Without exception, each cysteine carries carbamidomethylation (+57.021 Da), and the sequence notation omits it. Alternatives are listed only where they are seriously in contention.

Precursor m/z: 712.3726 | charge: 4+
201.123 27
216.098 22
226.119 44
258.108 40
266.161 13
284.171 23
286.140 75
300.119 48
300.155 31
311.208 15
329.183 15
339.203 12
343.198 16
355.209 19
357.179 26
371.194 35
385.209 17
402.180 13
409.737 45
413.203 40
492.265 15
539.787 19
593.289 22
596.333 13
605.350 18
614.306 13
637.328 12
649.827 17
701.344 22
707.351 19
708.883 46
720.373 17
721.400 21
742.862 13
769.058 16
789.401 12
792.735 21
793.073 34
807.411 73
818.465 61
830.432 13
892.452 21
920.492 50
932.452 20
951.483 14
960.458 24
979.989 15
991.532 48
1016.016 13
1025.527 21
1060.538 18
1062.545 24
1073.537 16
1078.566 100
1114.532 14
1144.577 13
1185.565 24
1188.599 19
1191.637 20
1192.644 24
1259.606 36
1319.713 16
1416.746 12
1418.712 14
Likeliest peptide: VADALAN[Ammonia-loss]AAGHLDDLPGALSALSDLHAHK
How sure: tentative, 45%
Fragment annotation: [(284.171, "y2 +HK"), (355.209, "y3 +A"), (492.265, "y4 +H"), (605.350, "y5 +L"), (720.373, "y6 +D"), (807.411, "y7 +S"), (920.492, "y8 +L"), (991.532, "y9 +A"), (1078.566, "y10 +S"), (539.787, "y10++"), (1191.637, "y11 +L"), (596.333, "y11++"), (1319.713, "y13 +GA"), (1416.746, "y14 +P"), (708.883, "y14++"), (793.073, "y24+++"), (286.140, "b3 +VAD"), (357.179, "b4 +A"), (266.161, "y2-H2O"), (789.401, "y7-H2O"), (1060.538, "y10-H2O"), (1025.527, "y20-NH3++"), (1144.577, "y23-H2O++"), (1185.565, "b13-NH3"), (593.289, "b13-NH3++"), (329.183, "a4"), (201.123, "int. LS"), (226.119, "int. PGA"), (258.108, "int. ADA"), (300.155, "int. DAL"), (339.203, "int. LPGA"), (343.198, "int. ALSA"), (371.194, "int. ADAL"), (1192.644, "y11 isotope")]

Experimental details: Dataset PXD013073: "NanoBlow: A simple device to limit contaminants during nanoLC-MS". Source species: Mus musculus. Sample details: material: brain tryptic digest; dose: 100 ng peptide injected. The peptides result from digestion with trypsin. Precursors were fragmented using HCD; instrument: Q Exactive.